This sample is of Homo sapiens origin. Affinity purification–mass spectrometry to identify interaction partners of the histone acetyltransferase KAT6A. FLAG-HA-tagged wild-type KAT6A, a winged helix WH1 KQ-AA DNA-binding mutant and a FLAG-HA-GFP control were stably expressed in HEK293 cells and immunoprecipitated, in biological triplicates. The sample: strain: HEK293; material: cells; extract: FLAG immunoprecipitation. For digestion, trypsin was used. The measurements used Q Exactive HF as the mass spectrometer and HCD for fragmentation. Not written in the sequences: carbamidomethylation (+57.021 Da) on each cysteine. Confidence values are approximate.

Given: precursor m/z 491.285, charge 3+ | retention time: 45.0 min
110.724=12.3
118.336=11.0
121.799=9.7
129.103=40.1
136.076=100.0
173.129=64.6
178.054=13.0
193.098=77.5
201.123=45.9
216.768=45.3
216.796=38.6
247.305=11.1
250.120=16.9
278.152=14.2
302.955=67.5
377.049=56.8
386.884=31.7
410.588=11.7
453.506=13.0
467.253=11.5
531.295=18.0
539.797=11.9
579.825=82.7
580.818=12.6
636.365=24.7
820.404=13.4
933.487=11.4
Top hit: SLLPKLSCGVKNR, 0.90
Modifications: only the fixed ones
Calculated monoisotopic mass: 1470.8341 Da
Bond coverage: 5 of 12
Protein match: Complement factor I (CFI, P05156)
Measured neutral mass: 1470.833 Da
Order not fixed by the main ion series: S1-L2, S7-R13
Fragment matches:
  173.129 a2
  201.123 b2
  386.884 y10+++
  467.253 y8++
  531.295 y9++
  579.825 y10++
  636.365 y11++
  820.404 y7
  933.487 y8